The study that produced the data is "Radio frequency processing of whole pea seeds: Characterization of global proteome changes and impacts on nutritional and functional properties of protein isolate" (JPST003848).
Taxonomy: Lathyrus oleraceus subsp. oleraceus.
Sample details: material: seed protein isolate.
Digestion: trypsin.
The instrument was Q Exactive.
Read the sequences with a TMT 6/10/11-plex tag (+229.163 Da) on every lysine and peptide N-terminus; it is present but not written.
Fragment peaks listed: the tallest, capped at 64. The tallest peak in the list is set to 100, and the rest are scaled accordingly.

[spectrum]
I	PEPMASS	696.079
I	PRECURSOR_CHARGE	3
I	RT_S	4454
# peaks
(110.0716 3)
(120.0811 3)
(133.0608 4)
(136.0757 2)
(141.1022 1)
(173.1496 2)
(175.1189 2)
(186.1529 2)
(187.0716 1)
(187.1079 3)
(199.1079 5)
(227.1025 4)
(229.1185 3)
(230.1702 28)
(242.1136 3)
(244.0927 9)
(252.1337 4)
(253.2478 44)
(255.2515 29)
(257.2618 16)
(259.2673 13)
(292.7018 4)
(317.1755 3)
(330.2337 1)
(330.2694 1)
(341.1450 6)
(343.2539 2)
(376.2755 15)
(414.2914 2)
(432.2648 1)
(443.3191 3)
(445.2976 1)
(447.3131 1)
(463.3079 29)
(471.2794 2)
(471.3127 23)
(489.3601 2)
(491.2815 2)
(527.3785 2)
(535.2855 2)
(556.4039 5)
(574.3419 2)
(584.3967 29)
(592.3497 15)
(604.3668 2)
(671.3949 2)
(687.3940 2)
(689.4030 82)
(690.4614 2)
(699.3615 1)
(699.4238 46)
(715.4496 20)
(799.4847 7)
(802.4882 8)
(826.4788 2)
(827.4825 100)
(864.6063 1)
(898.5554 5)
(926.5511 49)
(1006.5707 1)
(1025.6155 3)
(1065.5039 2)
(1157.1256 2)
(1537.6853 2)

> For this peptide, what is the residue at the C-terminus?
K (lysine).

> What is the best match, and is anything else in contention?
QLIDQVVSTALPESK (confident, 98%)

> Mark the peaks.
187.1079	int VS
199.1079	int PE-CO
227.1025	int PE
229.1185	int ID
230.1702	whole tag
244.0927	int DQ
330.2337	a1
376.2755	y1
443.3191	a2
445.2976	y2-H2O
463.3079	y2
471.3127	b2
556.4039	a3
574.3419	y3-H2O
584.3967	b3
592.3497	y3
671.3949	y4-H2O
689.4030	y4
699.4238	b4
799.4847	a5
802.4882	y5
827.4825	b5
898.5554	a6
926.5511	b6
1025.6155	b7

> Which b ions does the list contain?
b2, b3, b4, b5, b6 and b7.